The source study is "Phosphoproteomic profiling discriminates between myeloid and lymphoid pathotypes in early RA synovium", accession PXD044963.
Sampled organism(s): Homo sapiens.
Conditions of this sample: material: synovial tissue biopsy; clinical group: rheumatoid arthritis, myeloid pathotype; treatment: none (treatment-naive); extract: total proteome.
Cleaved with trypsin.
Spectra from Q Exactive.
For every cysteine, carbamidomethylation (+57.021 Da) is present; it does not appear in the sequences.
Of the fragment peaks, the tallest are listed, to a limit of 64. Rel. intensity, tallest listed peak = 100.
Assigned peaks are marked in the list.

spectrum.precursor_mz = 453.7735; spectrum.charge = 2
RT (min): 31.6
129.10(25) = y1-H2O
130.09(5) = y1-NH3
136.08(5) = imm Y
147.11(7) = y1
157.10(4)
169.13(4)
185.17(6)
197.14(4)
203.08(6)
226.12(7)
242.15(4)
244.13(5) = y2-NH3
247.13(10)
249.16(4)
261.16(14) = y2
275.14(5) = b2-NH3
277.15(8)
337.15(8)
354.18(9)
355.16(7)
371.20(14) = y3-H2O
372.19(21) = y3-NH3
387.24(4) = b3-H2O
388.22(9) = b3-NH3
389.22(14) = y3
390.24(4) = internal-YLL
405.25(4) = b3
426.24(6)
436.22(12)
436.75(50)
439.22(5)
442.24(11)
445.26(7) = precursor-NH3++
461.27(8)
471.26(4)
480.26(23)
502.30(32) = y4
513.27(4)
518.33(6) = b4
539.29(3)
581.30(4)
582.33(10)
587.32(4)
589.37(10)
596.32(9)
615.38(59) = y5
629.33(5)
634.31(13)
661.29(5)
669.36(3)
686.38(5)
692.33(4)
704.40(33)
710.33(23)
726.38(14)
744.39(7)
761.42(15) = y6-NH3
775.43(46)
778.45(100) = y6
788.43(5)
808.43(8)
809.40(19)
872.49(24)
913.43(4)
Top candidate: KYLLQNK
Posterior probability: 99%
PTMs: none
Theoretical neutral mass: 905.5335 Da
Explained intensity: 43%
Backbone bonds with an ion: 6 of 6
Protein match: Ankyrin-1 (ANK1, P16157)
Position in protein: 454-460
Precursor neutral mass: 905.532 Da
Order not shown by the fragments: none